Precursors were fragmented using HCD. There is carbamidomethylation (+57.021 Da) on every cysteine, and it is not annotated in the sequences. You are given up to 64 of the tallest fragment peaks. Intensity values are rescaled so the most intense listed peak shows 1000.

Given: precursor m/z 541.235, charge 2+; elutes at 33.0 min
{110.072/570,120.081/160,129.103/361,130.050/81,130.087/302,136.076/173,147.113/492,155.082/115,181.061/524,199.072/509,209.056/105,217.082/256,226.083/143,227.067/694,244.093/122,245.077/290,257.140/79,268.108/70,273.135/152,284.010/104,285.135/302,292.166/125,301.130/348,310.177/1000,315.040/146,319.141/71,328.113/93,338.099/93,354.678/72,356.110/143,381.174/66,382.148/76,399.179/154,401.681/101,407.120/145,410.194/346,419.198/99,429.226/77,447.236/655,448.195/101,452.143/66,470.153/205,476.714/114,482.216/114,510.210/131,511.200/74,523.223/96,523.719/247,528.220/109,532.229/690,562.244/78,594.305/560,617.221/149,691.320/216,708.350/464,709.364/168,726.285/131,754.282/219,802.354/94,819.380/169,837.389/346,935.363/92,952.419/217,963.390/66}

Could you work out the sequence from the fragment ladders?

The neutral mass calculated from the precursor m/z 541.235 and charge 2+ is 1080.455 Da.

y series from the C-terminal end, starting value H2O + H+ (19.018):
y1 147.113: +128.095 = K
y2 310.177: +163.064 = Y
y3 447.236: +137.059 = H
y4 594.305: +147.069 = F
y5 708.350: +114.045 = N
y6 837.389: +129.039 = E
y7 952.419: +115.030 = D
How far from the last y ion to MH+? 129.04 = E

Starting from a proton (1.007), the b series reads from the N-terminus:
b2 245.077: +244.070 = a gap consistent with D + E, or M(+15.99) + P
b ion 935.363: +690.286 = residues not identified by this step
MH+ less water exceeds the last b ion by 128.09, corresponding to K

The matched peptide reads EDENFHYK and has a calculated mass of 1080.451 Da.

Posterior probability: 0.99
Identified fragments: y1 at 147.113; y2 at 310.177; y3 at 447.236; y4 at 594.305; y5 at 708.350; y5 2+ at 354.678; y6 at 837.389; y6 2+ at 419.198; y7 at 952.419; y7 2+ at 476.714; b2 at 245.077; b7 at 935.363; y1-H2O at 129.103; y1-NH3 at 130.087; y2-H2O at 292.166; y3-H2O at 429.226; y5-NH3 at 691.320; y6-H2O at 819.380; y6-H2O 2+ at 410.194; b2-H2O at 227.067; b3-H2O at 356.110; b4-H2O at 470.153; b5-H2O at 617.221; b6-H2O at 754.282; a2 at 217.082; p-H2O 2+ at 532.229; EN-H2O internal at 226.083; EN internal at 244.093; FH-CO internal at 257.140; HY-CO internal at 273.135; FH internal at 285.135; HY internal at 301.130; NFH internal at 399.179; FHY internal at 448.195; ENFH internal at 528.220; NFHY internal at 562.244; immonium H at 110.072; immonium F at 120.081; immonium Y at 136.076